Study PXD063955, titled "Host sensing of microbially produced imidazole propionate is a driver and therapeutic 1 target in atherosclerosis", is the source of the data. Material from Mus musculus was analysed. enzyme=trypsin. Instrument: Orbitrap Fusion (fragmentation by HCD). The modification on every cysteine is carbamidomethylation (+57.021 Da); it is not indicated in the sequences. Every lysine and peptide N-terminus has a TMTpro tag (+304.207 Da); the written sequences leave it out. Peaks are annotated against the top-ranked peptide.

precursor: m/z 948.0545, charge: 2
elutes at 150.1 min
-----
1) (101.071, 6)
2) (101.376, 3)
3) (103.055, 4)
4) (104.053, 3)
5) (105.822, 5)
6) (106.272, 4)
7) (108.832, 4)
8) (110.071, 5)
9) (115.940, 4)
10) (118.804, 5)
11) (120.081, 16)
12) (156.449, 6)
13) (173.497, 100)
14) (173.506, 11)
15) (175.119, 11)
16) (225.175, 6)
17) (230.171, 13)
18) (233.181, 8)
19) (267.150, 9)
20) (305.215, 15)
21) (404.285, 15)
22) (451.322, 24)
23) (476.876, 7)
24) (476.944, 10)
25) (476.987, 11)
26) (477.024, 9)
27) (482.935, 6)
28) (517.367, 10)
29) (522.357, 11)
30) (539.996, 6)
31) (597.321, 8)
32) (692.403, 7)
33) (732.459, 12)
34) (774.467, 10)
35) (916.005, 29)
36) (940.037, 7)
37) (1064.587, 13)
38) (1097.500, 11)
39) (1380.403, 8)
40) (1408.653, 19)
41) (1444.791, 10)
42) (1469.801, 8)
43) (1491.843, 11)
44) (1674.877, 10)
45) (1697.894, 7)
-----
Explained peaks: 451.322 y1 +K | 522.357 y2 +A | 1064.587 y8 | 1491.843 y13 | 404.285 b1 +V | 517.367 b2 +L | 732.459 b5 +SGA | 1444.791 b13 | 305.215 cleaved tag
Peptide call: VLSGAVAAEAAEAK (prob. 90%)
Matched intensity: 23% | Bond coverage: 6 of 13 | Residues whose order the peaks leave open: S3-A5, A7-E12